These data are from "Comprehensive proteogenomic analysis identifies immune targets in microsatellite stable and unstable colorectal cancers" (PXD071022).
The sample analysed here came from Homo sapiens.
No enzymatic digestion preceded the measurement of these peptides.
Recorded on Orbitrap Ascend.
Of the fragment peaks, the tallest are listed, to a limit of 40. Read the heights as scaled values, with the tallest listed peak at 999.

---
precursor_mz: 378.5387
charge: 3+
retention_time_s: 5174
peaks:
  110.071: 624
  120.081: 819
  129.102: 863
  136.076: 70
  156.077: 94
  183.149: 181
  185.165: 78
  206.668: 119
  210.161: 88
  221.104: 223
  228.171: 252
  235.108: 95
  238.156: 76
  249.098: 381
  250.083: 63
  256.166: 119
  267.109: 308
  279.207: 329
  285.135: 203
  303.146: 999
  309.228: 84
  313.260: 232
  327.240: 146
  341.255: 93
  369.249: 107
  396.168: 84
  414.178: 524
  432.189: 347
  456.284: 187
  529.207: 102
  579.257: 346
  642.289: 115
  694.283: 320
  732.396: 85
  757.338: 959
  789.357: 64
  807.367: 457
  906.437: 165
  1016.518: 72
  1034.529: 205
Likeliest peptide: VKVLDFEHF
Confidence: firm
Modifications: none | Chemical formula: C55H80N12O14 | Calculated monoisotopic mass: 1132.5917 Da | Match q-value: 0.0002 | Protein: Myosin light polypeptide 6 (MYL6, P60660) | Location: 62-70 | Taxon: Homo sapiens | Order not shown by the fragments: H8-F9
Labelled peaks: 110.07 -> imm. H; 120.08 -> imm. F; 210.16 -> b(2)-H2O; 228.17 -> b(2); 249.10 -> internal EH-H2O; 267.11 -> internal EH; 285.14 -> y(2)-H2O; 303.15 -> y(2); 309.23 -> b(3)-H2O; 327.24 -> b(3); 341.26 -> internal KVL; 414.18 -> y(3)-H2O; 432.19 -> y(3); 456.28 -> internal KVLD; 529.21 -> internal DFEH; 579.26 -> y(4); 694.28 -> y(5); 789.36 -> y(6)-H2O; 807.37 -> y(6); 906.44 -> y(7); 1016.52 -> y(8)-H2O; 1034.53 -> y(8)